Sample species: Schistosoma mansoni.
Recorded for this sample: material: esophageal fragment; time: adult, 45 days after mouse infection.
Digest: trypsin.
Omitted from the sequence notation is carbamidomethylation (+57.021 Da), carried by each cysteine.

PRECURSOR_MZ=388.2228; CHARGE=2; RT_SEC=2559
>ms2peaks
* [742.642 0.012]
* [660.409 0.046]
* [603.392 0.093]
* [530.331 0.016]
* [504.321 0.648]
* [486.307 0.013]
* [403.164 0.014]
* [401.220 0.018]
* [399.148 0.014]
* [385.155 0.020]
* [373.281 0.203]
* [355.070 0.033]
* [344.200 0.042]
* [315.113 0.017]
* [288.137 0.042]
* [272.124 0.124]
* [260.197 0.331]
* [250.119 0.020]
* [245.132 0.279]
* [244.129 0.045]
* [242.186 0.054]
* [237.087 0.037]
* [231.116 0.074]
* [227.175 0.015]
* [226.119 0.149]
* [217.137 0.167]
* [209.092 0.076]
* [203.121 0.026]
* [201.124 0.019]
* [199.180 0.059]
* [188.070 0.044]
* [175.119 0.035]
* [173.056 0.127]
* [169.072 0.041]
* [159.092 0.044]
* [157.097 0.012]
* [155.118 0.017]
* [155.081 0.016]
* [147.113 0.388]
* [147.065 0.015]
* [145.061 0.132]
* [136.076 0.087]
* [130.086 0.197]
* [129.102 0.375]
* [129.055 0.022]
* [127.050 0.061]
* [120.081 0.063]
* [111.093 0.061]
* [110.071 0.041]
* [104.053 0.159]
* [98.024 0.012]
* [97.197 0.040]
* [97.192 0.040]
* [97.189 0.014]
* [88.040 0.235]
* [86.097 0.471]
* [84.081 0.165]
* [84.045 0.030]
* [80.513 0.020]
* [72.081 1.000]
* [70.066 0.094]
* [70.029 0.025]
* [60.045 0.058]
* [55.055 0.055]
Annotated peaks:
* 147.11 = y1 +K
* 260.20 = y2 +I
* 373.28 = y3 +L
* 504.32 = y4 +M
* 603.39 = y5 +V
* 660.41 = y6 +G
* 173.06 = b2 +DG
* 272.12 = b3 +V
* 403.16 = b4 +M
* 129.10 = y1-H2O
* 130.09 = y1-NH3
* 242.19 = y2-H2O
* 486.31 = y4-H2O
* 385.16 = b4-H2O
* 88.04 = a1
* 145.06 = a2
* 244.13 = a3
* 157.10 = int GV
* 199.18 = int LI-CO
* 203.12 = int VM-CO
* 217.14 = int ML-CO
* 227.18 = int LI
* 231.12 = int VM
* 245.13 = int ML
* 288.14 = int GVM
* 344.20 = int VML
* 401.22 = int GVML
* 72.08 = imm(V)
* 84.08 = imm(K-NH3)
* 86.10 = imm(L/I)
* 104.05 = imm(M)
Suggested sequence: DGVMLIK
Reliability: 99%
Mods: none; Mass error: +0.1 ppm; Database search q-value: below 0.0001; Source protein: Putative alpha-actinin (G4VBW4); Protein's organism: Schistosoma mansoni; Neutral mass: 774.431 Da; Order not shown by the fragments: none